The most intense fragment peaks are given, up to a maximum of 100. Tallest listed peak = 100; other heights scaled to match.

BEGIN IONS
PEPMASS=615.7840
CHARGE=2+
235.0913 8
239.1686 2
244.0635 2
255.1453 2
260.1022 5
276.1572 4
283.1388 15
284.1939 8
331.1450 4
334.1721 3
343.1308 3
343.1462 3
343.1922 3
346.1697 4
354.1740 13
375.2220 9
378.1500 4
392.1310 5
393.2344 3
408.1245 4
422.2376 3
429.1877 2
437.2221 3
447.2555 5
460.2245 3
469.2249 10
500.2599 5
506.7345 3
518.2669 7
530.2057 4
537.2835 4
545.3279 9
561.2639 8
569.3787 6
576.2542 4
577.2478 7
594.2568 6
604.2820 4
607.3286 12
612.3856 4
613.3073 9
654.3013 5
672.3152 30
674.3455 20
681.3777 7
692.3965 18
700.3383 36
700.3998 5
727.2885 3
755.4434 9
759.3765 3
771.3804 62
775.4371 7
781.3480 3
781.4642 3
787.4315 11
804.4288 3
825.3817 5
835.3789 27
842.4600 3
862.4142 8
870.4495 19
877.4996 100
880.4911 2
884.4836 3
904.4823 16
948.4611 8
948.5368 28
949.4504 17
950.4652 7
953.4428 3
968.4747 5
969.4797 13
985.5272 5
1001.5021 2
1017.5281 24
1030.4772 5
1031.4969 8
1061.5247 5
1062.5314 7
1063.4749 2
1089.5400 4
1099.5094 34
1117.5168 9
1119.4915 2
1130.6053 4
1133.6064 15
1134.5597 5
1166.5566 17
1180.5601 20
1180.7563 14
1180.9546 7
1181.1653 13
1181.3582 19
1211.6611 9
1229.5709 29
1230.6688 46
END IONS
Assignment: MMEM[+15.9949]FGLVEK
How sure: fairly high
Elemental formula: C53H87N11O16S3; Calculated monoisotopic mass: 1229.5494 Da; Precursor mass error: +3.3 ppm; Intensity explained: 12%; Bonds covered: 7 of 9; Protein: Collagen alpha-1(XIV) chain (COL14A1, Q05707); Location: 1232-1241; Protein's organism: Homo sapiens; Precursor neutral mass: 1229.553 Da
Fragment annotation: {"235.0913": "a2", "276.1572": "y2", "375.2220": "y3", "392.1310": "b3", "545.3279": "y5", "692.3965": "y6", "775.4371": "y7-CH4SO", "904.4823": "y8-CH4SO", "950.4652": "y8-H2O", "968.4747": "y8", "1099.5094": "y9"}

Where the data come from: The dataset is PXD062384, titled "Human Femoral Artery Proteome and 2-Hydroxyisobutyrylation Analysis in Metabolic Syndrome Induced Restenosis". Origin (species): Homo sapiens. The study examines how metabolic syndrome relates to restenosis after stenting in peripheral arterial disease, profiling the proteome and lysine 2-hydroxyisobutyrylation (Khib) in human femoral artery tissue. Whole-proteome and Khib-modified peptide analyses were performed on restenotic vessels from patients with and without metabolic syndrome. Proteolytic enzyme: trypsin. Which instrument? timsTOF Pro. Multiply charged fragments may be listed at their singly charged m/z, since the data were charge-deconvoluted.